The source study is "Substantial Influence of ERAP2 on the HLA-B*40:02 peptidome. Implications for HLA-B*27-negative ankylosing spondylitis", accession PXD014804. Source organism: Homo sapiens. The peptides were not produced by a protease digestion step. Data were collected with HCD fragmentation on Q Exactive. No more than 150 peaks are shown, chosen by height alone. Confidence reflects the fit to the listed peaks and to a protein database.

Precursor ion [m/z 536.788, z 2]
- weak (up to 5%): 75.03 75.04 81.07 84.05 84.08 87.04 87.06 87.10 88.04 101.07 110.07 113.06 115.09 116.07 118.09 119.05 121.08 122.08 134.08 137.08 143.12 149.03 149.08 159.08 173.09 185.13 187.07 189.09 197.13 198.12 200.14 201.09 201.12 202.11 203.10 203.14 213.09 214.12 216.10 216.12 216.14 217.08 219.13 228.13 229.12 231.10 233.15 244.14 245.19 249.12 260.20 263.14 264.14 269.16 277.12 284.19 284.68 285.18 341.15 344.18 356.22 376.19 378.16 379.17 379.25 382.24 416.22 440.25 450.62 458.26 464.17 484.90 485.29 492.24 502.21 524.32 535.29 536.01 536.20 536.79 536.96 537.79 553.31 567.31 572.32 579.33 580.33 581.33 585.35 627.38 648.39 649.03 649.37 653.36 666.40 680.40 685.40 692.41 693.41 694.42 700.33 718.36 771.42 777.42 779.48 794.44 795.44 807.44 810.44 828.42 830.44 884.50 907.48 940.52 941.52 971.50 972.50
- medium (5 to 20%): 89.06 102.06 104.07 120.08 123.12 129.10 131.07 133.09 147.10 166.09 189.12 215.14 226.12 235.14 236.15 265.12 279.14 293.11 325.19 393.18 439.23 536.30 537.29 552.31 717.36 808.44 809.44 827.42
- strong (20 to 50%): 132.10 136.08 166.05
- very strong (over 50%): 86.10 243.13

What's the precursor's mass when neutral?
1071.561 Da, calculated as (m/z − 1.00728) × 2.

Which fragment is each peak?
y1 +M[+15.9949] 166.05; y2 +I 279.14; y3 +N 393.18; y6 +PQV 717.36; y7 +I 830.44; b2 +LE 243.13; b3 +I 356.22; b5 +PQ 581.33; b6 +V 680.40; b7 +N 794.44; y6-CH4SO 653.36; y6-NH3 700.33; b7-NH3 777.42; a2 215.14; p(2+) 536.79; int. PQV 325.19; int. PQVN 439.23; int. PQVNI 552.31; E-H2O immonium 84.05; L/I immonium 86.10; N immonium 87.06; Q immonium 101.07; E immonium 102.06; L/I immonium M+1 87.10; a2 M+1 216.14; b2 M+1 244.14; int. PQVNI M+1 553.31; y6 M+1 718.36; b7 M+1 795.44

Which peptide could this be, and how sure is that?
{"LEIPQVNIM[+15.9949]": "secure, 99%"}

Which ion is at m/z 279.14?
That peak, m/z 279.14, is y2: the last 2 residues (IM), charge 1+.

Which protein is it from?
GPN-loop GTPase 3 (GPN3, Q9UHW5), residues 165 to 173.

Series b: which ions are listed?
b2, b3, b5, b6 and b7.